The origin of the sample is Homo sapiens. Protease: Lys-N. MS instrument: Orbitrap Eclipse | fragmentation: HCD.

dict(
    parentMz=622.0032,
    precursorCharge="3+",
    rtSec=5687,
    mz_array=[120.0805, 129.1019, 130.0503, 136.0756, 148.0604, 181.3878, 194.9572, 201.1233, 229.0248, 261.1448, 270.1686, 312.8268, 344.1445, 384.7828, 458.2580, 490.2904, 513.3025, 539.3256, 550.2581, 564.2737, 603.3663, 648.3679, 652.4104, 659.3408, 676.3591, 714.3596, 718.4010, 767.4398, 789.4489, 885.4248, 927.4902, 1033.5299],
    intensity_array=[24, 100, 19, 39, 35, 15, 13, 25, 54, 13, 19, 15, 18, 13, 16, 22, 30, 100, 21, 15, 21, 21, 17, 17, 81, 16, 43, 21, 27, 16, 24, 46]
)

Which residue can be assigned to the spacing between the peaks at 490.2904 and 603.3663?
The separation is 113.0759, consistent with leucine or isoleucine (L/I) at residue mass 113.0841.

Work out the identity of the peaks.
148.0604	y1 +E
261.1448	y2 +L
490.2904	y4 +KT
603.3663	y5 +L
718.4010	y6 +D
513.3025	b5
676.3591	b6 +Y
789.4489	b7 +L
1033.5299	b9 +ED
130.0503	y1-18
659.3408	b6-17
648.3679	a6
344.1445	internal DID
458.2580	internal DLKT
136.0756	imm Y

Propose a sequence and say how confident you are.
KAALEYLEDIDLKTLE 0.99

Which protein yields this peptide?
Peroxiredoxin-like 2A (PRXL2A, Q9BRX8), residues 43 to 58.

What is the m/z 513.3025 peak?
You are looking at b5 at m/z 513.3025, which corresponds to the first 5 residues (KAALE), charge 1+.

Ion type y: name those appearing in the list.
y1, y2, y4, y5 and y6.